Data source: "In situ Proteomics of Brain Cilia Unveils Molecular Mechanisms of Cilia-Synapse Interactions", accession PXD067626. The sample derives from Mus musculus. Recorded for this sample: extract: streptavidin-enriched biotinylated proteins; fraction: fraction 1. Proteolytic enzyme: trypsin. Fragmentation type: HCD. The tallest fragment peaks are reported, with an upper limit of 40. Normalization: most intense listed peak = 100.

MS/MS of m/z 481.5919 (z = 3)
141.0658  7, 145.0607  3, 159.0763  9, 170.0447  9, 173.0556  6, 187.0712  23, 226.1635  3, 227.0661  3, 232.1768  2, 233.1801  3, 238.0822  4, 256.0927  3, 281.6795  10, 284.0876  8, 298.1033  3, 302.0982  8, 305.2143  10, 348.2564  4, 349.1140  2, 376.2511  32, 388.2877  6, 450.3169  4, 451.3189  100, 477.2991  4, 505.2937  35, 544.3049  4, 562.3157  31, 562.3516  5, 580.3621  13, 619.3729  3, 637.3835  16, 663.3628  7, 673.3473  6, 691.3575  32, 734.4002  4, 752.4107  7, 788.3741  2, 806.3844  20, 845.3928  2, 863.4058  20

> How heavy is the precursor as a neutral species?
Using (m/z − 1.00728) × 3, the mass is 1441.754 Da.

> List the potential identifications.
- (tmtpro)-AEGEDGEK(tmtpro) - 99%

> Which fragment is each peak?
451.32 (y1), 226.16 (y1(2+)), 580.36 (y2), 637.38 (y3), 752.41 (y4), 376.25 (b1), 505.29 (b2), 562.32 (b3), 691.36 (b4), 806.38 (b5), 863.41 (b6), 562.35 (y2-18), 281.68 (y2-18(2+)), 619.37 (y3-18), 734.40 (y4-18), 544.30 (b3-18), 673.35 (b4-18), 788.37 (b5-18), 845.39 (b6-18), 348.26 (a1), 477.30 (a2), 663.36 (a4), 145.06 (internal DG-28), 159.08 (internal EG-28), 173.06 (internal DG), 187.07 (internal EG), 284.09 (internal GED-18), 302.10 (internal GED), 305.21 (cleaved tag)

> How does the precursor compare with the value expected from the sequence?
The calculated m/z equals 481.5921; accordingly, the error equals -0.5 ppm.

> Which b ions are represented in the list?
b1, b2, b3, b4, b5 and b6.

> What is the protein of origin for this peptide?
Ryanodine receptor 2 (Ryr2, E9Q401), residues 4440 to 4447.